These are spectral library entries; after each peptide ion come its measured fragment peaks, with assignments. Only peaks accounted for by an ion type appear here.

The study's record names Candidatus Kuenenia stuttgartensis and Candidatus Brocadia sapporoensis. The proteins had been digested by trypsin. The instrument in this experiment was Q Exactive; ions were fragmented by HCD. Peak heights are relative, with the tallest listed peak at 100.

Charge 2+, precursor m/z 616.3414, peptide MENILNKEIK
86.0974 | 100% [immonium L/I]
87.0565 | 10% [immonium N]
102.0560 | 15% [immonium E]
104.0538 | 37% [immonium M]
129.1030 | 69% [y1-H2O+]
130.0871 | 28% [y1-NH3+]
147.1134 | 38% [y1+]
233.0963 | 23% [a2+]
260.1978 | 11% [y2+]
261.0913 | 21% [b2+]
371.2320 | 6% [y3-H2O+]
375.1347 | 19% [b3+]
485.2729 | 7% [internal-LNKE]
631.3768 | 9% [y5+]
744.4685 | 16% [y6+]
Confidence: 99%

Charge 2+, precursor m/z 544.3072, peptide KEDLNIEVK
84.0455 | 7% [immonium E-H2O]
84.0818 | 100% [immonium K-NH3]
86.0974 | 32% [immonium L/I]
87.0564 | 4% [immonium N]
101.1082 | 7% [a1+]
102.0558 | 16% [immonium E]
129.1030 | 76% [y1-H2O+]
130.0869 | 22% [y1-NH3+]
147.1134 | 35% [y1+]
228.1707 | 4% [y2-H2O+]
240.1350 | 7% [b2-H2O+]
246.1821 | 22% [y2+]
258.1456 | 3% [b2+]
343.1618 | 6% [internal-DLN]
356.1473 | 3% [b3-NH3+]
357.1773 | 3% [internal-NIE]
357.2146 | 7% [y3-H2O+]
373.1721 | 3% [b3+]
375.2261 | 5% [y3+]
456.2496 | 5% [internal-DLNI]
472.2036 | 4% [internal-EDLN]
488.3080 | 3% [y4+]
535.7919 | 3% [p-NH3++]
583.2738 | 7% [b5-NH3+]
600.3009 | 4% [b5+]
602.3515 | 3% [y5+]
696.3584 | 4% [b6-NH3+]
713.3871 | 5% [b6+]
715.4402 | 3% [y6+]
830.4650 | 7% [y7+]
842.4241 | 3% [b7+]
959.5068 | 8% [y8+]
Confidence: 99%

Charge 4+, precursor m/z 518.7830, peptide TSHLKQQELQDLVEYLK
147.1134 | 70% [y1+]
201.1241 | 39% [internal-DL-CO]
229.1190 | 64% [internal-DL]
240.0987 | 9% [internal-QE-H2O]
242.1509 | 12% [internal-LQ]
242.1871 | 13% [y2-H2O+]
244.0936 | 26% [internal-QD]
251.1512 | 11% [internal-HL]
258.1101 | 8% [internal-QE]
260.1978 | 66% [y2+]
265.1192 | 40% [internal-EY-CO]
275.1035 | 9% [internal-EY-H2O]
293.1143 | 37% [internal-EY]
308.1358 | 20% [b3-H2O+]
326.1473 | 52% [b3+]
326.1897 | 7% [y5++]
357.1778 | 16% [internal-LQD]
392.1827 | 45% [internal-VEY]
403.7141 | 10% [b7-NH3++]
411.2363 | 10% [a4+]
412.2256 | 11% [b7++]
423.2615 | 54% [y3+]
439.2315 | 34% [b4+]
467.7437 | 10% [b8-H2O++]
476.7477 | 32% [b8++]
524.2834 | 9% [b9-H2O++]
524.7813 | 16% [b9-NH3++]
533.2897 | 37% [b9++]
534.2946 | 44% [y4-H2O+]
552.3053 | 98% [y4+]
567.3286 | 9% [b5+]
597.3240 | 9% [b10++]
646.3210 | 18% [b11-NH3++]
651.3735 | 100% [y5+]
654.8326 | 58% [b11++]
677.3748 | 10% [b6-H2O+]
678.3655 | 9% [b6-NH3+]
695.3878 | 10% [b6+]
823.4393 | 11% [b7+]
879.4802 | 9% [y7+]
952.4913 | 15% [b8+]
1065.5697 | 10% [b9+]
Confidence: 99%